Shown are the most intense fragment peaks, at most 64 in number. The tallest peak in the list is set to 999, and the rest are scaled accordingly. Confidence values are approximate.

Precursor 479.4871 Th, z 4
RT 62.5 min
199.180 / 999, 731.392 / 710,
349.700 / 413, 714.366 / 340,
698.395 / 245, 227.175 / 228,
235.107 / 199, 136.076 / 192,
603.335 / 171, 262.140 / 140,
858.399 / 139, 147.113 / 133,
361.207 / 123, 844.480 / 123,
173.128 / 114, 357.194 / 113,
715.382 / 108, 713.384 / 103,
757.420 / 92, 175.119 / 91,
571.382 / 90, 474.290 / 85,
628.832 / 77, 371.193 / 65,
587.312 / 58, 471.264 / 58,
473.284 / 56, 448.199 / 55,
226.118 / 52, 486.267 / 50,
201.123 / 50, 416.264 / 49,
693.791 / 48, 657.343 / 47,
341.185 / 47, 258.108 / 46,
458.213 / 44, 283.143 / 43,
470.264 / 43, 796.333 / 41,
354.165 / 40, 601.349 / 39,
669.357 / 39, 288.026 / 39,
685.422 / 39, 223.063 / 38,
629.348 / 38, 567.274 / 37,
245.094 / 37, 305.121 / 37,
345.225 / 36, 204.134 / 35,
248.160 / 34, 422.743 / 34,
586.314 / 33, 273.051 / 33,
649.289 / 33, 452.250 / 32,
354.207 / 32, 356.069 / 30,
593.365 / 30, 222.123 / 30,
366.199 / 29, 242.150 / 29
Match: GRAPC[Methylthio]AGPSREEELAAVR
Match confidence: probable
Other possibilities: none in contention
Molecular formula: C77H131N27O26S2
Precursor mass error: -0.4 ppm
Intensity explained: 5%
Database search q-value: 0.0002
Protein: Multiple myeloma tumor-associated protein 2 (MMTAG2, Q9BU76)
Precursor neutral mass: 1913.919 Da
Peak annotations:
199.180 / 999 (?), 731.392 / 710 (?),
349.700 / 413 (?), 714.366 / 340 (?),
698.395 / 245 (?), 227.175 / 228 (?),
235.107 / 199 (?), 136.076 / 192 (?),
603.335 / 171 (?), 262.140 / 140 (?),
858.399 / 139 (?), 147.113 / 133 (?),
361.207 / 123 (?), 844.480 / 123 (?),
173.128 / 114 (?), 357.194 / 113 (?),
715.382 / 108 (?), 713.384 / 103 (?),
757.420 / 92 (?), 175.119 / 91 (y1),
571.382 / 90 (?), 474.290 / 85 (?),
628.832 / 77 (y11 2+), 371.193 / 65 (?),
587.312 / 58 (?), 471.264 / 58 (?),
473.284 / 56 (?), 448.199 / 55 (?),
226.118 / 52 (?), 486.267 / 50 (?),
201.123 / 50 (?), 416.264 / 49 (y4),
693.791 / 48 (b13 2+), 657.343 / 47 (y12 2+),
341.185 / 47 (?), 258.108 / 46 (?),
458.213 / 44 (?), 283.143 / 43 (?),
470.264 / 43 (?), 796.333 / 41 (?),
354.165 / 40 (?), 601.349 / 39 (?),
669.357 / 39 (?), 288.026 / 39 (?),
685.422 / 39 (?), 223.063 / 38 (?),
629.348 / 38 (?), 567.274 / 37 (?),
245.094 / 37 (?), 305.121 / 37 (?),
345.225 / 36 (y3), 204.134 / 35 (?),
248.160 / 34 (?), 422.743 / 34 (?),
586.314 / 33 (?), 273.051 / 33 (?),
649.289 / 33 (?), 452.250 / 32 (?),
354.207 / 32 (?), 356.069 / 30 (?),
593.365 / 30 (?), 222.123 / 30 (?),
366.199 / 29 (?), 242.150 / 29 (?)
Likely co-fragmented peptide: LIQEIVDK/2 at m/z 479.28, with y1 147.113, b2 227.175, y2 262.140, y3 361.207, y4 474.290, y5 603.335, y6 731.392, y7 844.480

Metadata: Taxonomy: Homo sapiens. Protease: trypsin. MS instrument: Q Exactive | fragmentation: HCD.